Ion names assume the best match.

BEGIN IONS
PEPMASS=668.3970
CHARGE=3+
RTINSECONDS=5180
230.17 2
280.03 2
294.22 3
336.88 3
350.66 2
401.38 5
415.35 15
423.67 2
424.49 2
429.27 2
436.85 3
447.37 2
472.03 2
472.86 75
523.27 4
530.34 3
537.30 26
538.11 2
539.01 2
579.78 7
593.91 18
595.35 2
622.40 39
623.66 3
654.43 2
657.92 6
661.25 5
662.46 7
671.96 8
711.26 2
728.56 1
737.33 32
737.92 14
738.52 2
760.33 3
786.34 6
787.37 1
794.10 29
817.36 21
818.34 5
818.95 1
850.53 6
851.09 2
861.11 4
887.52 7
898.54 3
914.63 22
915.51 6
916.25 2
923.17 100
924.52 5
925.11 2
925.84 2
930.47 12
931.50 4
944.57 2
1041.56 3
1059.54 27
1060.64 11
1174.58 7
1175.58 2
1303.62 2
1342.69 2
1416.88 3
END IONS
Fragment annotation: b1 2+ = 294.22, b2 2+ = 350.66, b3 2+ = 415.35, b4 2+ = 472.86, b5 2+ = 537.30, b6 2+ = 593.91, b7 2+ = 622.40, y5 = 661.25, parent-H2O 3+ = 662.46, b8 2+ = 671.96, b9 2+ = 737.33, y6 = 760.33, b10 2+ = 794.10, y7 = 817.36, y7 isotope = 818.34, b11 2+ = 850.53, y8 = 930.47, y8 isotope = 931.50, y9-H2O = 1041.56, y9 = 1059.54, y9 isotope = 1060.64, y10 = 1174.58, y10 isotope = 1175.58, y11 = 1303.62, b8 = 1342.69
Match: (tmt)-K(tmt)LEDELGVMLLER
Match probability: 99%
Precursor mass error: +7.6 ppm
Matched intensity: 60%
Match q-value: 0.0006
Order taken from the database: E12-R13

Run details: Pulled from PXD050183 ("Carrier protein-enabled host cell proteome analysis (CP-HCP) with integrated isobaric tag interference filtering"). Taxon: Escherichia coli. Enzyme used for proteolysis: trypsin. Fragment spectra were generated by CID and measured on Orbitrap Fusion. The fragment scans are low resolution (about ±0.5 m/z).